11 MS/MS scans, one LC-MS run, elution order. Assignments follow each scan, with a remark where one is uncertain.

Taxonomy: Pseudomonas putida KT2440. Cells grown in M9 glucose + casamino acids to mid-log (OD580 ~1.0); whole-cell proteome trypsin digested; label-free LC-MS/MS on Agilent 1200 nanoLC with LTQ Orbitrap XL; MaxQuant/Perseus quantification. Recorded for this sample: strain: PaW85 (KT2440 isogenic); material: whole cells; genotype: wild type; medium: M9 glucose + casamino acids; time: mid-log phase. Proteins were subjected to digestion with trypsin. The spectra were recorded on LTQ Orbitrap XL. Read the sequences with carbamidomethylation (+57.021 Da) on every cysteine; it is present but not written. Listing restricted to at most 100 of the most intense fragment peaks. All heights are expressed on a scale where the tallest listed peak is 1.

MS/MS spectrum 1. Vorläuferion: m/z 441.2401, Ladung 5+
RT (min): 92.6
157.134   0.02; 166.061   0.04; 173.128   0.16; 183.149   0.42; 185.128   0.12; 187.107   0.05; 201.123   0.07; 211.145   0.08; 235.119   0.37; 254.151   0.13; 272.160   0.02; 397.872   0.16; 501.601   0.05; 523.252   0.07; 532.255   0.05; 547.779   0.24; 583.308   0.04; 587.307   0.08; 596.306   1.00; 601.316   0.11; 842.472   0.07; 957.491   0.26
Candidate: IASITDVTPIPHN[Deamidated]GCRPPKK 0.85
What each peak is: 596.31 (y(10)(2+)) | 183.15 (internal PI-CO) | 235.12 (internal PH) | 957.49 (y(8)) | 547.78 (y(9)(2+)) | 173.13 (internal SI-CO) | 397.87 (y(10)(3+)) | 254.15 (b(3)-H2O) | 185.13 (b(2)) | 601.32 (b(6)) | 211.15 (internal PI) | 842.47 (y(7)) | 201.12 (internal SI) | 501.60 (y(13)(3+)) | 583.31 (b(6)-H2O) | 272.16 (b(3)) | 157.13 (a(2))

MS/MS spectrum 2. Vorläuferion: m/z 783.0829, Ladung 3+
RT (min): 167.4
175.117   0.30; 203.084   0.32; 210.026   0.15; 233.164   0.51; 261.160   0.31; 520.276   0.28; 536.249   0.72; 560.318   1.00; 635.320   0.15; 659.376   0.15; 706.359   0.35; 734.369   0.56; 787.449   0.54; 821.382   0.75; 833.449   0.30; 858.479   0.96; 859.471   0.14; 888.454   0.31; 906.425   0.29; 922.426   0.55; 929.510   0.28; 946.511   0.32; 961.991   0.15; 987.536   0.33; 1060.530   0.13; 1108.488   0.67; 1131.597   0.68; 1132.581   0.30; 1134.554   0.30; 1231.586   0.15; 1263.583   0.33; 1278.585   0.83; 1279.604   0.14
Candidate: VKDEIEKIIGIDATDAVACSAK with an M+1 precursor 0.90
What each peak is: 1278.59 (y(13)) | 821.38 (y(8)) | 536.25 (y(5)) | 1108.49 (y(11)) | 922.43 (y(9)) | 706.36 (y(7)) | 635.32 (y(6))

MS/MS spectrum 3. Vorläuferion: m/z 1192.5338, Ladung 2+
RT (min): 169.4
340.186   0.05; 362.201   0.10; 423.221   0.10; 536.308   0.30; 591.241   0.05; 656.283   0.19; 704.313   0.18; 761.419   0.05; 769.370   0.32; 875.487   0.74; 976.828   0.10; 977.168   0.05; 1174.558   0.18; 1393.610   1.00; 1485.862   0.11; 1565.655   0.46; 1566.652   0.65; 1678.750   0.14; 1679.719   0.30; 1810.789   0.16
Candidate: IGDSSLMLGDPCDMEGGLTASQK with an M+2 precursor 0.50; or IGDSSVM[Oxidation]LGDPCDMEGGLTASQK 0.10
The evidence is split between these peptides.
What each peak is for the first candidate: 1393.61 (y(13)) | 1566.65 (y(15) isotope) | 1565.66 (y(15)) | 1678.75 (y(16)) | 362.20 (y(3)) | 761.42 (y(8))

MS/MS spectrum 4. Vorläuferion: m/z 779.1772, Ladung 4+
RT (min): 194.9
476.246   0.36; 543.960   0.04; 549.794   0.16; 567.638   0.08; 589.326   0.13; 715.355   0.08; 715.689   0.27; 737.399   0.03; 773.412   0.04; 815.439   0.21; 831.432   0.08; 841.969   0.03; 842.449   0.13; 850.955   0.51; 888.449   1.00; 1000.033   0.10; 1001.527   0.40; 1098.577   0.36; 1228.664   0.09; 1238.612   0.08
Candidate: QAPVKDQHQIAGTVVGALAGGLLGNQIGGGTGK with an M+1 precursor 0.45; or QAPVKDQHQIAGTVVGAIAGGLLGNQIGGGTGK with an M+1 precursor 0.45
The sequence fits with Ile and with Leu.
What each peak is for the first candidate: 888.45 (y(10)) | 850.96 (b(17)(2+)) | 1001.53 (y(11)) | 476.25 (y(6)) | 815.44 (b(16)(2+)) | 589.33 (y(7)) | 842.45 (b(17)-NH3(2+)) | 1000.03 (b(21)(2+)) | 1228.66 (y(14)) | 831.43 (y(9)) | 567.64 (b(17)(3+)) | 543.96 (b(16)(3+)) | 737.40 (b(14)(2+))

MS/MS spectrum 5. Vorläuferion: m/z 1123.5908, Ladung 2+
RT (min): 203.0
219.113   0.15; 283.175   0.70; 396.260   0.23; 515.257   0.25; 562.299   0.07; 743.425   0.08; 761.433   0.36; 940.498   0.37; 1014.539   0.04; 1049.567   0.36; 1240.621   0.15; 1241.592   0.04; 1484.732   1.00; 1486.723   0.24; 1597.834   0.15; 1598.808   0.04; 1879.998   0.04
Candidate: AFFPGKLPFPVMHVDTQWK with an M+1 precursor 0.90
What each peak is: 1484.73 (y(12)) | 283.18 (internal PGK) | 940.50 (y(16)(2+)) | 761.43 (b(7)) | 396.26 (internal PGKL) | 1240.62 (y(10)) | 1597.83 (y(13)) | 219.11 (b(2)) | 743.43 (b(7)-H2O) | 562.30 (y(4)) | 1880.00 (y(16))

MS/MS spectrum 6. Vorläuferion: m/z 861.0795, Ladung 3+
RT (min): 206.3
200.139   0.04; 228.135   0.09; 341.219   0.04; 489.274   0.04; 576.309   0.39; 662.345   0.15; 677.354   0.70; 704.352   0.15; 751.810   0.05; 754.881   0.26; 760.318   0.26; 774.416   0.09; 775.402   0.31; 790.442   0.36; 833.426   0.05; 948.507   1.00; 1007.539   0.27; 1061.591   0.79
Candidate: QVIDQCSESDSGNVLSALTSSLNR with an M+1 precursor 0.90
What each peak is: 948.51 (y(9)) | 1061.59 (y(10)) | 677.35 (y(6)) | 576.31 (y(5)) | 790.44 (y(7)) | 228.14 (b(2)) | 489.27 (y(4)) | 341.22 (b(3)) | 200.14 (a(2))

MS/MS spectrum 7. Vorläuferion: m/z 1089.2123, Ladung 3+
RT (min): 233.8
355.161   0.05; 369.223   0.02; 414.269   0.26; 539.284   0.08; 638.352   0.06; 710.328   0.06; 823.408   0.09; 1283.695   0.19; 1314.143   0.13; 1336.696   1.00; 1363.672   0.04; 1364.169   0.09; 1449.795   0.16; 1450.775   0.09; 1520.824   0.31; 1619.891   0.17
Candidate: APEQLVSYCGSGVTACHNLFALALAGYPLGK with an M+1 precursor 0.60
What each peak is: 414.27 (y(4)) | 1314.14 (y(25)(2+)) | 1364.17 (y(26)(2+) isotope) | 539.28 (b(5)) | 638.35 (b(6)) | 355.16 (internal PEQ) | 1363.67 (y(26)(2+))

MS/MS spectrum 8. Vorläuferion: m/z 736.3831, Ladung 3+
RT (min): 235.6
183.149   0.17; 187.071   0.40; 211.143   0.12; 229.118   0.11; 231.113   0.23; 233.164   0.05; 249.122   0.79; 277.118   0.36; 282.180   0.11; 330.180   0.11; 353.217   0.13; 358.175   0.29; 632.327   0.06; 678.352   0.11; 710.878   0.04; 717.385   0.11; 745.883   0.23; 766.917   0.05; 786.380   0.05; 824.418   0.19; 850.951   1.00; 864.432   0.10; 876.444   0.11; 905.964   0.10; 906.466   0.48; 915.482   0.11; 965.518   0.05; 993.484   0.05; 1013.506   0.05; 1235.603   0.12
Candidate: EFVEPLAAINKEWGELTMK with an M+2 precursor 0.45; or EFVEPLAALNKEWGELTMK with an M+2 precursor 0.45
The sequence fits with Ile and with Leu.
What each peak is for the first candidate: 850.95 (y(15)(2+)) | 249.12 (a(2)) | 906.47 (y(16)-H2O(2+)) | 187.07 (internal GE) | 277.12 (b(2)) | 358.18 (b(3)-H2O) | 745.88 (y(13)(2+)) | 183.15 (internal PL-CO) | 353.22 (internal PLAA) | 1235.60 (y(10)) | 211.14 (internal PL) | 282.18 (internal PLA) | 229.12 (internal VE) | 678.35 (y(6)) | 915.48 (y(16)(2+)) | 864.43 (y(7)) | 993.48 (y(8))

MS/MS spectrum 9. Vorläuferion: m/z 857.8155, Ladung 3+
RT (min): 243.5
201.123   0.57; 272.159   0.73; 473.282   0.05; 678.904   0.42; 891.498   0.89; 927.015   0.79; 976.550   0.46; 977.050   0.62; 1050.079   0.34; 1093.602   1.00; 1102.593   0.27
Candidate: SLAISFVAPAAADVPIRFEVEVLR with an M+1 precursor 0.90
What each peak is: 1093.60 (y(20)(2+)) | 891.50 (y(7)) | 927.02 (y(17)(2+)) | 272.16 (b(3)) | 977.05 (y(18)(2+) isotope) | 201.12 (b(2)) | 976.55 (y(18)(2+)) | 678.90 (y(11)(2+)) | 1050.08 (y(19)(2+))

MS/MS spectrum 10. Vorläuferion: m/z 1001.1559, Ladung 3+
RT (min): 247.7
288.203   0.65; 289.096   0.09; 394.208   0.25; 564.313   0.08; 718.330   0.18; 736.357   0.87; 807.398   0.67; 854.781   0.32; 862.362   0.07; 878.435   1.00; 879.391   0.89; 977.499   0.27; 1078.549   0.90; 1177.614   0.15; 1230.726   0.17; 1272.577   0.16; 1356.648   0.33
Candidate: QFLACQMPPAQYLSTSVTVAAGDFELR with an M+1 precursor 0.90
What each peak is: 878.44 (y(8)) | 1078.55 (y(10)) | 879.39 (b(7)) | 736.36 (y(6)) | 807.40 (y(7)) | 288.20 (y(2)) | 977.50 (y(9)) | 394.21 (internal PPAQ) | 1272.58 (b(11)) | 1177.61 (y(11)) | 289.10 (internal CQ) | 564.31 (y(4)) | 862.36 (b(7)-NH3)

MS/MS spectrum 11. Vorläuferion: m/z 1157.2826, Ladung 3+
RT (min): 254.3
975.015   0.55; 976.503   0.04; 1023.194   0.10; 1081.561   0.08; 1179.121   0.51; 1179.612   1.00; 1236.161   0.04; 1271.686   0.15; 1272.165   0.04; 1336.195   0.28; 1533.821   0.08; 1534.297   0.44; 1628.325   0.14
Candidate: no peptide assigned